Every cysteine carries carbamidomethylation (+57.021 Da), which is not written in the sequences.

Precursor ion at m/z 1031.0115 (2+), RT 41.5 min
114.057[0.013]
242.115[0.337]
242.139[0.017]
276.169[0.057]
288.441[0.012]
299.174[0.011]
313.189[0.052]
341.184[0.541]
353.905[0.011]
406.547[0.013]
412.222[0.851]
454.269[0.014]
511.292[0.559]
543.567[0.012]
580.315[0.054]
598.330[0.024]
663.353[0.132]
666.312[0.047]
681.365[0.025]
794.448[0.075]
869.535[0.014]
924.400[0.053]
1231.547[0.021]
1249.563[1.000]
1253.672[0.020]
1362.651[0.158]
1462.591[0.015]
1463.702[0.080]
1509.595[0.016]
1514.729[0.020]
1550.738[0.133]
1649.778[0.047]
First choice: (ac)-AQVAVSTLPVEEESSSETR
Certainty: secure, 99%
Chemical formula: C85H141N23O36
Monoisotopic mass: 2059.9910 Da
Residues whose order the peaks leave open: P9-E11, S14-E17, T18-R19
Peak annotations: b1 at 114.057; b2 at 242.115; y2 at 276.169; int QVA at 299.174; a3 at 313.189; b3 at 341.184; b4 at 412.222; b5 at 511.292; b6-H2O at 580.315; b6 at 598.330; y6 at 666.312; b7-H2O at 681.365; b8-H2O at 794.448; y8 at 924.400; y11-H2O at 1231.547; y11 at 1249.563; y12 at 1362.651; y13 at 1463.702; y14 at 1550.738

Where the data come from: This one is from Homo sapiens. Digestion of the proteins employed trypsin. Precursors were fragmented using HCD.